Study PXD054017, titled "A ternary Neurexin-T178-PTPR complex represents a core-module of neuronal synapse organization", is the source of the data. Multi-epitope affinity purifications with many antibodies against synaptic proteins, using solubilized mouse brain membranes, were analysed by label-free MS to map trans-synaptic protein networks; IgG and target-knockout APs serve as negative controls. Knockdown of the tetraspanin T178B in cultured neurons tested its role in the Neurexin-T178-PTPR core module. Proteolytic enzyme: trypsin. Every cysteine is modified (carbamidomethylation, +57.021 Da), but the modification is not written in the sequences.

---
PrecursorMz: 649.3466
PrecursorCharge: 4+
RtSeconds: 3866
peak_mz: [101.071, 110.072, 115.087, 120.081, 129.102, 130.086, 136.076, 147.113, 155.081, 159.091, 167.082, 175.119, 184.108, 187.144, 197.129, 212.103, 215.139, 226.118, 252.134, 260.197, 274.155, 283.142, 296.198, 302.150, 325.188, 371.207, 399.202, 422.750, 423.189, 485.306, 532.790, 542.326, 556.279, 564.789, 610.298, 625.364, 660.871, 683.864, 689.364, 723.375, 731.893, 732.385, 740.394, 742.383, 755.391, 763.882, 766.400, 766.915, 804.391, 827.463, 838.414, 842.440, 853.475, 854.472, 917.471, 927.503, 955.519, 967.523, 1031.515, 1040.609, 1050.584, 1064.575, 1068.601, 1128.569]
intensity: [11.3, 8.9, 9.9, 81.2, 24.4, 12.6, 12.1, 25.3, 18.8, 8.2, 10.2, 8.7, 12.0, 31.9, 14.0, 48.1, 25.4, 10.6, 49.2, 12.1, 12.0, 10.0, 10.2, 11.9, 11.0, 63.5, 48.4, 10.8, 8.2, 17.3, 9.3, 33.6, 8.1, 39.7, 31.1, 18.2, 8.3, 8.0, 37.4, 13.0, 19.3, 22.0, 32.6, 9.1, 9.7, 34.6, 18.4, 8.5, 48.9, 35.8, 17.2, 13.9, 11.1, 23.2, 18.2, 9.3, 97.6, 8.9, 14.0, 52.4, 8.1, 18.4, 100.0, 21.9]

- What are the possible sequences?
  LTVLREDQLPPGFPNIDM[+15.9949]GPQLK
Posterior probability: 0.99

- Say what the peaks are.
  {"imm Q": 101.071, "imm F": 120.081, "y1-18": 129.102, "y1-17": 130.086, "y1": 147.113, "int PG": 155.081, "int PN-28": 184.108, "a2": 187.144, "b2-18": 197.129, "int PN": 212.103, "b2": 215.139, "int PQ": 226.118, "int PPG": 252.134, "y2": 260.197, "b3-18": 296.198, "int PGF": 302.150, "int PNI": 325.188, "int PPGF": 399.202, "y4": 485.306, "y10-64(2+)": 532.790, "y5": 542.326, "y10-17(2+)": 556.279, "y10(2+)": 564.789, "int PPGFPN": 610.298, "y6-64": 625.364, "y6": 689.364, "y7-64": 740.394, "y14(2+)": 763.882, "y7": 804.391, "b7": 827.463, "y8-64": 853.475, "y8": 917.471, "b8": 955.519, "y9-64": 967.523, "y9": 1031.515, "a9": 1040.609, "b9-18": 1050.584, "y10-64": 1064.575, "b9": 1068.601, "y10": 1128.569}

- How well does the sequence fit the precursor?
  The expected m/z is 649.3466, making the error 0.0 ppm.

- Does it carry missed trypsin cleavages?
  1: after R5.